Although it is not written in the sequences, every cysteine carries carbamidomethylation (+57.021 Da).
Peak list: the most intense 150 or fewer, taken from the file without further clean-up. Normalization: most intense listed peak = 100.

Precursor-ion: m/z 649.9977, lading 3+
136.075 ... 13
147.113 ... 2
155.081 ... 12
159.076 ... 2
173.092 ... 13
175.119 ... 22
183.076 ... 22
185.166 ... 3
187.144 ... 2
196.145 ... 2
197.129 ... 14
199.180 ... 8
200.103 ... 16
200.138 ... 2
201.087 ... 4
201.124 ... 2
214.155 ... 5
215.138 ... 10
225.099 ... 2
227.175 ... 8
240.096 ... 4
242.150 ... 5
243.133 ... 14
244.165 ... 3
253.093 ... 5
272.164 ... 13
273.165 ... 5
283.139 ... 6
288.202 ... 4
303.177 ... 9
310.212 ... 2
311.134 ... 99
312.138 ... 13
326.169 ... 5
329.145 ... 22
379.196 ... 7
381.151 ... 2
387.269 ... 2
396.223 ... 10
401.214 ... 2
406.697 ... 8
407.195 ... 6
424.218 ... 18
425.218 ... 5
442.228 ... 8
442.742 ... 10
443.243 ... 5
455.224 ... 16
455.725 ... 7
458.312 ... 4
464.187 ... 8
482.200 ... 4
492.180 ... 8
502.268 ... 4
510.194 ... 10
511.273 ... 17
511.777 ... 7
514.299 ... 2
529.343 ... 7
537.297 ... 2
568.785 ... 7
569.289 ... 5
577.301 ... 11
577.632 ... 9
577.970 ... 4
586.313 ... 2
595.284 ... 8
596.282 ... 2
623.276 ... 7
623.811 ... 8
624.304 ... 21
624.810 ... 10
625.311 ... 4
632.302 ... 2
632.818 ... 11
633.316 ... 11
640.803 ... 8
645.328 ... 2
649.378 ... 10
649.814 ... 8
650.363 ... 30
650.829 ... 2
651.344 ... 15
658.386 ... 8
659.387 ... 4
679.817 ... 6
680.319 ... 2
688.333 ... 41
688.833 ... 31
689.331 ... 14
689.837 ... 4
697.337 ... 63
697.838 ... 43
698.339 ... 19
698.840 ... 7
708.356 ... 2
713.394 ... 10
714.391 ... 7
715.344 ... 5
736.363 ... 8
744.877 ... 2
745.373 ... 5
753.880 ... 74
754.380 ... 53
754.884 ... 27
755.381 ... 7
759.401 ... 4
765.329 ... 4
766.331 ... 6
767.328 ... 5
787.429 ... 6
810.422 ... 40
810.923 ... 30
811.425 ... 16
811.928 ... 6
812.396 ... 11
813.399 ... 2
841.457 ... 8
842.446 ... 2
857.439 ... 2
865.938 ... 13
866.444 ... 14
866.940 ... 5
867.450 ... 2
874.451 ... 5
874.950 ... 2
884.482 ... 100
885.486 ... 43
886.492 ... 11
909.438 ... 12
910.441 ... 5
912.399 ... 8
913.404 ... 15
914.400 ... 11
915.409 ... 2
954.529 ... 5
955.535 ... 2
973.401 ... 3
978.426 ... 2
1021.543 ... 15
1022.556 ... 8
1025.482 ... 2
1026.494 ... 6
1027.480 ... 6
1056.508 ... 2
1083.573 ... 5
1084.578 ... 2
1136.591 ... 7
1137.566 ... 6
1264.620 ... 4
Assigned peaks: 175.12 is y1 | 288.20 is y2 | 387.27 is y3 | 458.31 is y4 | 529.34 is y5 | 658.39 is y6 | 787.43 is y7 | 884.48 is y8 | 442.74 is y8(2+) | 1021.54 is y9 | 511.27 is y9(2+) | 568.79 is y10(2+) | 1264.62 is y11 | 632.82 is y11(2+) | 697.34 is y12(2+) | 753.88 is y13(2+) | 810.42 is y14(2+) | 874.45 is y15(2+) | 201.09 is b2 | 329.15 is b3 | 442.23 is b4 | 502.27 is y9-H2O(2+) | 623.81 is y11-H2O(2+) | 624.30 is y11-NH3(2+) | 688.33 is y12-H2O(2+) | 744.88 is y13-H2O(2+) | 745.37 is y13-NH3(2+) | 865.94 is y15-NH3(2+) | 183.08 is b2-H2O | 311.13 is b3-H2O | 424.22 is b4-H2O | 537.30 is b5-H2O | 909.44 is b8-H2O | 173.09 is a2 | 199.18 is internal LI-CO | 200.10 is internal AQ | 214.16 is internal QL-CO | 225.10 is internal DH-CO | 227.18 is internal LI | 242.15 is internal QL | 243.13 is internal IE | 253.09 is internal DH | 381.15 is internal QDH | 510.19 is internal EQDH | 312.14 is b3-H2O+i | 425.22 is b4-H2O+i | 443.24 is y8(2+)+i | 511.78 is y9(2+)+i | 569.29 is y10(2+)+i | 624.81 is y11-NH3(2+)+i | 625.31 is y11-NH3(2+)+2i | 633.32 is y11(2+)+i | 659.39 is y6+i | 688.83 is y12-H2O(2+)+i | 689.33 is y12-H2O(2+)+2i | 689.84 is y12-H2O(2+)+3i | 697.84 is y12(2+)+i | 698.34 is y12(2+)+2i | 698.84 is y12(2+)+3i | 754.38 is y13(2+)+i | 754.88 is y13(2+)+2i | 755.38 is y13(2+)+3i | 810.92 is y14(2+)+i | 811.43 is y14(2+)+2i | 811.93 is y14(2+)+3i | 866.44 is y15-NH3(2+)+i | 866.94 is y15-NH3(2+)+2i | 874.95 is y15(2+)+i | 885.49 is y8+i | 886.49 is y8+2i | 910.44 is b8-H2O+i
Possible sequences:
* EAQLIEQDHPEEAAVIR, 0.99
Molecular formula: C83H134N24O30 | Calculated mass: 1946.9698 Da | Intensity explained: 70% | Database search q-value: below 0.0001 | Precursor neutral mass: 1946.971 Da | Order not fixed by the main ion series: E1-A2
Probable co-eluting peptide: ITELQAQIEPR [z=2] - 215.14 is b2 | 401.21 is y3 | 514.30 is y4 | 713.39 is y6 | 841.46 is y7 | 954.53 is y8 | 1083.57 is y9

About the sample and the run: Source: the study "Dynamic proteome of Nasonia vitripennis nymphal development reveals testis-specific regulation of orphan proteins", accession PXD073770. Taxonomy: Nasonia vitripennis. For digestion, trypsin was used. The measurements were made on Q Exactive HF.